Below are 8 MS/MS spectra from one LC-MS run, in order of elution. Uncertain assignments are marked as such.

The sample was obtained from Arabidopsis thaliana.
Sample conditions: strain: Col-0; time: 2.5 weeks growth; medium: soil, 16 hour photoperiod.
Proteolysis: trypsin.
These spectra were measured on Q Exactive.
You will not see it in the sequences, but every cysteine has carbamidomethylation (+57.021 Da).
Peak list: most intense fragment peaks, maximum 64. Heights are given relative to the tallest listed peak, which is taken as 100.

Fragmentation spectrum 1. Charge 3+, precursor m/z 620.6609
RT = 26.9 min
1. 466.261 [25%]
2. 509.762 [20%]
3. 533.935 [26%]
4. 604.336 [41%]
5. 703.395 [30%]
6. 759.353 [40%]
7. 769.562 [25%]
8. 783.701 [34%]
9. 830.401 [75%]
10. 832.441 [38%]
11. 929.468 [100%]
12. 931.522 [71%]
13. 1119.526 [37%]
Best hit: KAEAETEAVVEVAKEEK [0.90]
Explained intensity: 75%; Observed mass: 1858.961 Da
Ions assigned: 466.261 is y8 2+; 604.336 is y5; 703.395 is y6; 759.353 is b7; 830.401 is b8; 832.441 is y7; 929.468 is b9; 931.522 is y8

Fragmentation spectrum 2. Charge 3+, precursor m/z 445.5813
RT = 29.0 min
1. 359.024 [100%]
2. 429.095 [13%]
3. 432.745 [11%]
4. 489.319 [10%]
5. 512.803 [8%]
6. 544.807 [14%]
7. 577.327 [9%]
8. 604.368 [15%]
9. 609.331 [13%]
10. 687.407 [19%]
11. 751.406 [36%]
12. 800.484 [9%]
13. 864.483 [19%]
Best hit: VEELIM(+15.99)DTLKK [0.90]
Explained intensity: 49%; Observed mass: 1333.722 Da
Ions assigned: 432.745 is y7 2+; 544.807 is y9-H2O 2+; 604.368 is y5; 609.331 is y10-H2O 2+; 687.407 is y6-CH4SO; 751.406 is y6; 800.484 is y7-CH4SO; 864.483 is y7

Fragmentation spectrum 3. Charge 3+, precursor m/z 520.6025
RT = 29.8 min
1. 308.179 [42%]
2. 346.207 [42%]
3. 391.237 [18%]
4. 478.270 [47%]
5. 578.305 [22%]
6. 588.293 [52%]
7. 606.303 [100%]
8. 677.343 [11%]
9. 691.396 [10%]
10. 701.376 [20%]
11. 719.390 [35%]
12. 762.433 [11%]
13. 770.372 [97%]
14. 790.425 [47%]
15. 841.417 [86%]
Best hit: LGHPNSLAYESFPK [0.90]
Explained intensity: 82%; Observed mass: 1558.786 Da
Ions assigned: 391.237 is y3; 478.270 is y4; 588.293 is b6-H2O; 606.303 is b6; 691.396 is a7; 701.376 is b7-H2O; 719.390 is b7; 762.433 is a8; 770.372 is y6; 790.425 is b8; 841.417 is y7

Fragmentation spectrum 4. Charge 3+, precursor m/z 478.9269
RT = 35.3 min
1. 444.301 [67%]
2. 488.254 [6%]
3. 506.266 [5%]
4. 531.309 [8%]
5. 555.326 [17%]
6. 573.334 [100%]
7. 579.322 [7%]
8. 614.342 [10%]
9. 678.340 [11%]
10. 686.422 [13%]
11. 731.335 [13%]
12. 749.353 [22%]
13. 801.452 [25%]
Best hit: LYGTAQDIEGVIR [0.90]
Explained intensity: 88%; Observed mass: 1433.759 Da
Ions assigned: 444.301 is y4; 488.254 is b5-H2O; 506.266 is b5; 555.326 is y5-H2O; 573.334 is y5; 686.422 is y6; 731.335 is b7-H2O; 749.353 is b7; 801.452 is y7

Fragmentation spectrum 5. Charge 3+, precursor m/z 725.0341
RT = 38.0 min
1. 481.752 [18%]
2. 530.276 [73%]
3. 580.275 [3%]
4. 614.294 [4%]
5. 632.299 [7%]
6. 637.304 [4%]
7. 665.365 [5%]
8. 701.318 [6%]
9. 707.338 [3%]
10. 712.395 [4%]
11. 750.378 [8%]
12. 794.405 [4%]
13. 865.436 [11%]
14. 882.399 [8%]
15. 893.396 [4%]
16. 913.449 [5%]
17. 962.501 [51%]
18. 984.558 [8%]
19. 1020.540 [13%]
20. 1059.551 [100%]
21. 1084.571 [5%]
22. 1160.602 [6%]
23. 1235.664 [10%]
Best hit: SYANTISYLTPPAENAGLYK [0.90]
Explained intensity: 79%; Observed mass: 2172.080 Da
Ions assigned: 481.752 is y9 2+; 530.276 is y10 2+; 580.275 is int(PPAENA); 632.299 is b6-H2O; 665.365 is y6; 794.405 is y7; 865.436 is y8; 882.399 is b8-H2O; 962.501 is y9; 1059.551 is y10; 1160.602 is y11

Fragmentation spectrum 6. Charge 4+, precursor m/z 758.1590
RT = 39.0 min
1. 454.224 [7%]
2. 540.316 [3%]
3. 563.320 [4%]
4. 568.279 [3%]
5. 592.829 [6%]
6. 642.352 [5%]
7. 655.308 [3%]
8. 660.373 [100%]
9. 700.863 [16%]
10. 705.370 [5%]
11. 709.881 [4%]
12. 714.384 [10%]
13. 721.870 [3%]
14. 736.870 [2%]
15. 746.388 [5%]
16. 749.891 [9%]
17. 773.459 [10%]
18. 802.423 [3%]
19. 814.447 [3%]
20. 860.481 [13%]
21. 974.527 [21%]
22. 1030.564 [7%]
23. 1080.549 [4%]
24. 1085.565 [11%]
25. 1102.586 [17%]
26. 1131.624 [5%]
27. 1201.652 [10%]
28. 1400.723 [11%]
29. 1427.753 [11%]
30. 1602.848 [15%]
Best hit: VFASGKPVPFTAESLAPEVQNSIPSSLTR [0.90]
Explained intensity: 90%; Observed mass: 3028.607 Da
Ions assigned: 563.320 is y5; 592.829 is b12-H2O 2+; 642.352 is y6-H2O; 655.308 is int(PEVQNS); 660.373 is y6; 700.863 is b14-H2O 2+; 705.370 is y13-H2O 2+; 709.881 is b14 2+; 714.384 is y13 2+; 749.891 is y14 2+; 773.459 is y7; 860.481 is y8; 974.527 is y9; 1030.564 is b10; 1085.565 is b21 2+; 1102.586 is y10; 1131.624 is b11; 1201.652 is y11; 1400.723 is b14-H2O; 1427.753 is y13; 1602.848 is b16

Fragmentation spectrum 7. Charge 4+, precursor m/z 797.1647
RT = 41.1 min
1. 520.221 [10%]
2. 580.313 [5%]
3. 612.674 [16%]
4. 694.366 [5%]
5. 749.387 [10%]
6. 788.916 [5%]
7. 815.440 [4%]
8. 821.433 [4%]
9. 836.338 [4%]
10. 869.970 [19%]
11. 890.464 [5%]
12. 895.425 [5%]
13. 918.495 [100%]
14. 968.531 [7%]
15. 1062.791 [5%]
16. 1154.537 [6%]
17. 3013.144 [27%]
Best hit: WGSTAFQNM(+15.99)LVVPPGSGIVHQVNLEYLGR [0.60]; else anything else [0.40]
Observed mass: 3184.630 Da
Ions assigned: 580.313 is y16 3+; 612.674 is y17 3+; 821.433 is y15 2+; 869.970 is y16 2+; 918.495 is y17 2+

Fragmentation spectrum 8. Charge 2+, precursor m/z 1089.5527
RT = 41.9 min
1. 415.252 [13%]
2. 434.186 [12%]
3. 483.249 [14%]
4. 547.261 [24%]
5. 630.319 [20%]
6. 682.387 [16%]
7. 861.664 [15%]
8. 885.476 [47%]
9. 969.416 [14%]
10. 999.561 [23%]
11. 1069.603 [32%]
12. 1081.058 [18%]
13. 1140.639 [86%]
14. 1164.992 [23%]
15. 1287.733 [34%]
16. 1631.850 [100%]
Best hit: M(+15.99)ATNLTDQFAALAALSQNPGK [0.90]
Explained intensity: 63%; Observed mass: 2177.091 Da
Ions assigned: 547.261 is b5; 630.319 is y6; 885.476 is y9; 1069.603 is y11; 1140.639 is y12; 1631.850 is y16